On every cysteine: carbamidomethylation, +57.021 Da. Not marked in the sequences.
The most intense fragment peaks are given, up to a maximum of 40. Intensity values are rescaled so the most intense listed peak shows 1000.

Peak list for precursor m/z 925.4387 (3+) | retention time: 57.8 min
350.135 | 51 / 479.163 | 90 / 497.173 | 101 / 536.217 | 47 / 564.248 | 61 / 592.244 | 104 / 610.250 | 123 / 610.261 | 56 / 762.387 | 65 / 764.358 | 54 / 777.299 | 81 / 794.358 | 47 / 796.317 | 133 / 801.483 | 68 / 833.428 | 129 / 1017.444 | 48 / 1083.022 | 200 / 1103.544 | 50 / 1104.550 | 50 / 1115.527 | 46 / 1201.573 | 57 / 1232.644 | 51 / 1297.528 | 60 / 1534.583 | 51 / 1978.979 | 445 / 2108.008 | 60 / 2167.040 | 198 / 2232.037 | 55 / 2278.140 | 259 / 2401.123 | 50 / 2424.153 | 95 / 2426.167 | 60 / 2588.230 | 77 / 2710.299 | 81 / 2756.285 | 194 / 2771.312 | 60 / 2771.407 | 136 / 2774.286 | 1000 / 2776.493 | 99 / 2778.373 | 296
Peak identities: y(4) = 536.217, y(6) = 762.387, y(7) = 833.428, y(10) = 1104.550, y(11) = 1232.644, y(17) = 1978.979, y(18) = 2108.008, y(19)++ = 1083.022, y(20) = 2278.140, y(22) = 2588.230, b(3) = 350.135, b(4) = 497.173, b(5) = 610.250, b(7) = 796.317, b(4)-H2O = 479.163, b(5)-H2O = 592.244, prec = 2774.286
Possible sequences:
1. EGYM(ox)IGEPEFEIMKDGVAIINCSR	probable, 90%
Chemical formula: C119H188N30O40S3 | Calculated mass: 2773.2761 Da | Precursor mass error: +6.5 ppm | Matched intensity: 60% | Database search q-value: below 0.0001 | Order taken from the database: E1-G2, P8-M13, D15-V17, N21-R24

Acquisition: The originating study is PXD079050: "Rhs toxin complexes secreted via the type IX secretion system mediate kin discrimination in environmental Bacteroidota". This sample is of Chryseobacterium nematophagum origin. Sample conditions: material: culture supernatant (secreted proteins); time: overnight culture; extract: TCA precipitation. Peptides were produced with trypsin as the protease. These spectra were measured on timsTOF HT.